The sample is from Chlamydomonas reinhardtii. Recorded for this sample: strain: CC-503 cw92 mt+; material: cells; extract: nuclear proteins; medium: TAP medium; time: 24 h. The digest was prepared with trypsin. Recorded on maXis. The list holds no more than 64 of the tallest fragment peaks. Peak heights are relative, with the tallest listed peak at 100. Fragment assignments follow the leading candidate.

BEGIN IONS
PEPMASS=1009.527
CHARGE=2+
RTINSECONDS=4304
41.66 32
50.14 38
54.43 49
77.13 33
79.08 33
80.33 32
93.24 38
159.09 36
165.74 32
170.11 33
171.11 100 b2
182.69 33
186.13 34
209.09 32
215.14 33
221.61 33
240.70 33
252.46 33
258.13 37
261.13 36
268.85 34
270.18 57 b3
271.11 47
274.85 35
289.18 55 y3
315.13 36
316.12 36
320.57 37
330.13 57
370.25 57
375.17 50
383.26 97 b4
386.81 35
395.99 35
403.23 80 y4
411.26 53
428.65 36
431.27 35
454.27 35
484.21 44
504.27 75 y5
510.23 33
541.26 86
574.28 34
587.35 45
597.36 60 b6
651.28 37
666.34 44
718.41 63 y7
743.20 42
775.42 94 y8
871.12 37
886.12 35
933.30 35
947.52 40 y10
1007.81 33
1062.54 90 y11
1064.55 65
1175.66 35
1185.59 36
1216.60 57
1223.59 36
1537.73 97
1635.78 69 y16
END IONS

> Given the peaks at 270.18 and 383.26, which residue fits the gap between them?
gap=113.08; residue=leucine or isoleucine (L/I); residue mass=113.08

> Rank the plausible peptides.
#1 VAVLVDDMIDTAGTITNAAK: confident

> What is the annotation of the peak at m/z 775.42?
The signal at m/z 775.42 corresponds to y8, namely the last 8 residues (GTITNAAK), charge 1+.